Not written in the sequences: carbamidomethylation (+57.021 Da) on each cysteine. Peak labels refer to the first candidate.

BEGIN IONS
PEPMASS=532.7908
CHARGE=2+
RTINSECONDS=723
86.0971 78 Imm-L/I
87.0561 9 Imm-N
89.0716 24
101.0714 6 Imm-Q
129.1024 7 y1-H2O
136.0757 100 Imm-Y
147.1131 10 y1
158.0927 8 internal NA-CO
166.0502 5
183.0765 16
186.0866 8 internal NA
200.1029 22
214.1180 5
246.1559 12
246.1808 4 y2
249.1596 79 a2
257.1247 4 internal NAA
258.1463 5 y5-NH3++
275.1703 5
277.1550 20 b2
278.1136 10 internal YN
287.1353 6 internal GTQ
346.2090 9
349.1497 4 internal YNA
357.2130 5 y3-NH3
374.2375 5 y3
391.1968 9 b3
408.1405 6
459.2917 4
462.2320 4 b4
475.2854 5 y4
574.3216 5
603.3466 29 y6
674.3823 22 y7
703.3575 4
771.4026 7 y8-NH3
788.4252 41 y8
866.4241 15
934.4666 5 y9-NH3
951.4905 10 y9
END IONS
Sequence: LYNAAGTQVK
Confidence: 99%
Other possibilities: none
Precursor error: +0.8 ppm
Intensity explained: 79%
Bond coverage: 8 of 9
From protein: Serine protease (MXAN_6352, Q1CYP7)
Observed mass: 1063.567 Da
Looks chimeric with: AQYEDIAQK (2+, m/z 533.26): b2 200.1029, y2 275.1703, y3 346.2090, y4 459.2917, y5 574.3216, y6 703.3575, y7 866.4241

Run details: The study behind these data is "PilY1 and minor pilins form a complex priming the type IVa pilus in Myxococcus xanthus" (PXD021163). The sample under study is from Myxococcus xanthus DK 1622. Sample details: strain: DK1622 derivative. Digestion enzyme: trypsin. MS instrument: Q Exactive.